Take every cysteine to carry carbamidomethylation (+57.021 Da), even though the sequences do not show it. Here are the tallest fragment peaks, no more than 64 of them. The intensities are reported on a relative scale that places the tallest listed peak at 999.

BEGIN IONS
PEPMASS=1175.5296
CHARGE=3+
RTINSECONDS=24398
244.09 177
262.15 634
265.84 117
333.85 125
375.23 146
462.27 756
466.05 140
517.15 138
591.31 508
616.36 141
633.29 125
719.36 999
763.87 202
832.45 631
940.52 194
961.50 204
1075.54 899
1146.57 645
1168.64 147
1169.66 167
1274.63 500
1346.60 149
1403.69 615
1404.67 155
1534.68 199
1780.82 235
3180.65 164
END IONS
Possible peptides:
1. KVNIDQIEDLQDDMSDMMEQANEIQESLSR (highly likely)
Mods: none | Precursor mass error: -2.4 ppm | Intensity explained: 80% | Order taken from the database: K1-E8, D9-L10, Q11-D13, M14-M18, S29-R30
Annotated peaks:
244.09,internal DQ
262.15,y2
375.23,y3
462.27,y4
591.31,y5
719.36,y6
763.87,b13++
832.45,y7
940.52,b8
961.50,y8
1075.54,y9
1146.57,y10
1168.64,b10
1274.63,y11
1403.69,y12

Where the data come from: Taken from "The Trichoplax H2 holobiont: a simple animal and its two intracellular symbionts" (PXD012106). Sample species: Trichoplax sp. H2. FASP digestion of pooled Trichoplax (10 or 30 animals), 0.8-3 ug peptide, nanoLC 75 cm C18 column with 460 min gradient, Q Exactive Plus. Conditions of this sample: material: whole animals. Protein cleavage by trypsin. Fragmentation method: HCD.